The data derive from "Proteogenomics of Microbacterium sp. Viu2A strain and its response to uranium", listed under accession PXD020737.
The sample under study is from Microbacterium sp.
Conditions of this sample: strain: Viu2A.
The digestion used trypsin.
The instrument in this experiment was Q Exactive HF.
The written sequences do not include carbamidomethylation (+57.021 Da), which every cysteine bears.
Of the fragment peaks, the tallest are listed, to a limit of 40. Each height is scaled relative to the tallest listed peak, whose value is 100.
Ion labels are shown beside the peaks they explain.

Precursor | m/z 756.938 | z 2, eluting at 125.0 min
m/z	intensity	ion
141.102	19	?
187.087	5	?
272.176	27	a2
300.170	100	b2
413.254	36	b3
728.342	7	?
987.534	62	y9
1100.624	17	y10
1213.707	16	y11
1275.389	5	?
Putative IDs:
- LWIIPSELTEALK [90%]
Theoretical neutral mass: 1511.8599 Da; Explained intensity: 88%; Cleavages seen: 3 of 12; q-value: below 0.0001; Precursor neutral mass: 1511.861 Da; Stretches of unproven order: L1-W2, P5-K13